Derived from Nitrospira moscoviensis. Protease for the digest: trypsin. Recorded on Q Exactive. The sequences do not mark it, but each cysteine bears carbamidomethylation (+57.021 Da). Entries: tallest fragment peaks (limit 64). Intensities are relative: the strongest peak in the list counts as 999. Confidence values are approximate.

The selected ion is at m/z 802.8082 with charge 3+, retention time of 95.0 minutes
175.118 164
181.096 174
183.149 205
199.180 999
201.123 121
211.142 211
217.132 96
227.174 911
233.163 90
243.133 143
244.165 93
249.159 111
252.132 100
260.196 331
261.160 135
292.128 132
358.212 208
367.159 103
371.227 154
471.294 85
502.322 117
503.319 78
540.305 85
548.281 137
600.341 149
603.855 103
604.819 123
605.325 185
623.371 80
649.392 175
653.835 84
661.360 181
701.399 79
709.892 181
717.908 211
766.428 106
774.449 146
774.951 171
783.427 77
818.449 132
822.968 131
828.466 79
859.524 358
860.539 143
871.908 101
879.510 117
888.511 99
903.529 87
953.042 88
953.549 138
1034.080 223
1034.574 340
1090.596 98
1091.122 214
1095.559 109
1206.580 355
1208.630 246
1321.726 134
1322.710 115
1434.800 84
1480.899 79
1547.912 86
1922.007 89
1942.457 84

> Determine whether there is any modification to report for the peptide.
No modifications to list.

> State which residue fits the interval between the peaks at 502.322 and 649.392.
The gap equals 147.070 and corresponds to phenylalanine (F), which has a residue mass of 147.068.

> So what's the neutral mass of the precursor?
2405.403 Da, the result of (m/z minus 1.00728) times 3.

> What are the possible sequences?
ILIYEHRPIAVELPIFIELK (secure)

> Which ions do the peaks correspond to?
PI-28 internal at 183.149; a2 at 199.180; PI internal at 211.142; b2 at 227.174; IF-28 internal at 233.163; EL internal at 243.133; y2 at 260.196; IF internal at 261.160; PIF internal at 358.212; y3-18 at 371.227; LPIF internal at 471.294; y4 at 502.322; b4 at 503.319; b10^2+ at 603.855; PIAVEL internal at 623.371; y5 at 649.392; b12^2+ at 717.908; b13^2+ at 774.449; b13^2+ isotope at 774.951; b14^2+ at 822.968; y7 at 859.524; b15^2+ at 879.510; b16^2+ at 953.042; b16^2+ isotope at 953.549; y17^2+ at 1034.080; y17^2+ isotope at 1034.574; b12 at 1434.800; b13 at 1547.912

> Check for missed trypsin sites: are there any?
There are none.

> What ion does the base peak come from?
m/z 199.180 is identified as a2, representing the first 2 residues (IL), charge 1+, minus CO.

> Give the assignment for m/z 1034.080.
m/z: 1034.080 | Ion: y17^2+ | Description: the last 17 residues (YEHRPIAVELPIFIELK), charge 2+

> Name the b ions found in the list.
b2, b4, b10, b12, b13, b14, b15 and b16.